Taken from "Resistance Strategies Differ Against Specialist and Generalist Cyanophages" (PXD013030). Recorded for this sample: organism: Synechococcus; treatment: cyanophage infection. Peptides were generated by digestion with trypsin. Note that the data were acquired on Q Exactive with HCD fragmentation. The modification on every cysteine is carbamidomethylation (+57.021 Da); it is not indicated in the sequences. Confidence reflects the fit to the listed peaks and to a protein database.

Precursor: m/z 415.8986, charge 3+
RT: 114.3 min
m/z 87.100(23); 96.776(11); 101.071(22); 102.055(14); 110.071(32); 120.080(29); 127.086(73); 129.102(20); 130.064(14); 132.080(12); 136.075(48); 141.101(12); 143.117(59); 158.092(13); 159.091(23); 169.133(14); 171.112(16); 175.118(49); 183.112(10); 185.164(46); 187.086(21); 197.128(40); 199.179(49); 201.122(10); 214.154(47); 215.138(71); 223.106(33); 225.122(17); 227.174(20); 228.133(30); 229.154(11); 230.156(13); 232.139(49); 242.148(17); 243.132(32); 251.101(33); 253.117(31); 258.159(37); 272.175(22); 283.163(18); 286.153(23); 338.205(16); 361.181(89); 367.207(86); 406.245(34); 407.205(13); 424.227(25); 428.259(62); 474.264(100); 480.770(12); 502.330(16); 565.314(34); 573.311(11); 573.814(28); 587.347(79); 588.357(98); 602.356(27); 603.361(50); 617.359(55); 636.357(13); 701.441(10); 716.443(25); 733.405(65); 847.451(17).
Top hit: VWLNPAHPGVR
P(correct): 99%
PTMs: none; Monoisotopic mass: 1244.6778 Da; Matched intensity: 25%; Cleavages seen: 8 of 10; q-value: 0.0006; Neutral mass: 1244.674 Da; Residues the ladder does not order: P8-V10
Identified fragments: Imm-H 110.07; y1-17 158.09; Imm-W 159.09; y1 175.12; a2 258.16; y5^2+ 283.16; b2 286.15; y7^2+ 367.21; y8^2+ 424.23; y4 428.26; y9^2+ 480.77; y5 565.31; y10^2+ 573.81; y6 636.36; y7 733.41; y8 847.45